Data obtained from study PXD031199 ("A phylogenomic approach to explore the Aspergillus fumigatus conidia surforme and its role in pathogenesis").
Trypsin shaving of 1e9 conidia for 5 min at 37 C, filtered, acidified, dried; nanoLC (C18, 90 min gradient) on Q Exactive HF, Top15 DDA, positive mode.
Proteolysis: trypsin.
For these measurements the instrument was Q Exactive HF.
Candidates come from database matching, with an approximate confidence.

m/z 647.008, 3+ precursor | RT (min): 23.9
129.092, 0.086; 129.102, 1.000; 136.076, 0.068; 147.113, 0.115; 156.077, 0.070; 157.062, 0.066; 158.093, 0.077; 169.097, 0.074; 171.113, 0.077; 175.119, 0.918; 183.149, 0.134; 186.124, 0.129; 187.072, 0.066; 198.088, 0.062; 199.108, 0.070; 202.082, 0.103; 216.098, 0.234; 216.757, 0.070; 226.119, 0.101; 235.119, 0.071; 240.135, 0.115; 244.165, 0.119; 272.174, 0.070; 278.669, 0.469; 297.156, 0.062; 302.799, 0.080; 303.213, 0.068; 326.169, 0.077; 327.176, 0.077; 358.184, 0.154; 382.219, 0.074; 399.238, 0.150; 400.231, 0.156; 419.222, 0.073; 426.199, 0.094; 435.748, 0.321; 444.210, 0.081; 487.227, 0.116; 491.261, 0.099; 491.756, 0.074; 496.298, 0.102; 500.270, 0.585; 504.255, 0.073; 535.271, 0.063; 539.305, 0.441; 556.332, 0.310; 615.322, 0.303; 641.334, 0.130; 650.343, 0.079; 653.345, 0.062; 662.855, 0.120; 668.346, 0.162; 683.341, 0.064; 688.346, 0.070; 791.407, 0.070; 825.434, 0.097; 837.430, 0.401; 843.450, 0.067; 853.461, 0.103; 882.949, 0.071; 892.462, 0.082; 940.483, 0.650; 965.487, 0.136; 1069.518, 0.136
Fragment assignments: y1 (175.119), y4 (556.332), y4^2+ (278.669), y7^2+ (435.748), y8^2+ (500.270), y11^2+ (662.855), b2 (202.082), b3 (358.184), b4 (487.227), b5 (615.322), b8 (940.483), b9 (1069.518), b9^2+ (535.271), b15^2+ (882.949), y1-NH3 (158.093), y4-NH3 (539.305), y5-NH3 (668.346), y7-NH3 (853.461), y8-H2O^2+ (491.261), y8-NH3^2+ (491.756), b12-H2O^2+ (683.341), prec-NH3^3+ (641.334), internal-GK (186.124), internal-EG (187.072), internal-PQ (226.119), internal-PLD (326.169), internal-PQR (382.219), internal-EGKE (444.210)
Proposed peptide: SNREKPLDEGKEPQRR - high
Formula: C79H135N29O28; Theoretical neutral mass: 1938.0031 Da; Explained intensity: 57%; Neutral mass: 1938.002 Da; Order taken from the database: S1-N2, P6-D8, G10-E12, P13-R15